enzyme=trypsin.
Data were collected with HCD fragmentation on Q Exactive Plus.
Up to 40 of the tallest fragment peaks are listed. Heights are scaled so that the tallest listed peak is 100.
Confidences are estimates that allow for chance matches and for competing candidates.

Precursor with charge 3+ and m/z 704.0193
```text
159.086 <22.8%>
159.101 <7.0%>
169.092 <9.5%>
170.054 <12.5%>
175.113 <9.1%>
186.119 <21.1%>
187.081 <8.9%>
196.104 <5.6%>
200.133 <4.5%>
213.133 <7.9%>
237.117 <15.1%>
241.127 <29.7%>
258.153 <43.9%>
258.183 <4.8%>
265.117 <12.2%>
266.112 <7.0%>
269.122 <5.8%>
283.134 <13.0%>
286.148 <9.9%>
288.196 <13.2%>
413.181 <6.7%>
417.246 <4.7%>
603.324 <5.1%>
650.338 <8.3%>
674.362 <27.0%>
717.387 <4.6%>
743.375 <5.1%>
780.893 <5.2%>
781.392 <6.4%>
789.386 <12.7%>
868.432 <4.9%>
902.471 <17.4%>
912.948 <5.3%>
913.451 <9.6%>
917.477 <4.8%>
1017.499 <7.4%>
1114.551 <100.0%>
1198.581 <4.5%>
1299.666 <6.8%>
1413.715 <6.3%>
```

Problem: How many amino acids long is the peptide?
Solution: 16 residues in total.

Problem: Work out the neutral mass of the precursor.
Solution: (m/z − 1.00728) × 3 = 2109.036 Da.

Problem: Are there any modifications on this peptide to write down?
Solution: Yes, namely carbamidomethylation on K7.

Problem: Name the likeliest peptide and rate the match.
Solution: WVTYFNK(cam)PDIDAWELR
Posterior probability: 0.90
Close rivals: n/a

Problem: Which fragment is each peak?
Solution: 417.25: y(3); 603.32: y(4); 650.34: y(10)++; 674.36: y(5); 780.89: y(12)++; 781.39: y(12)++ iso1; 789.39: y(6); 902.47: y(7); 912.95: y(14)++; 913.45: y(14)++ iso1; 1017.50: y(8); 1114.55: y(9); 1299.67: y(10); 1413.72: y(11)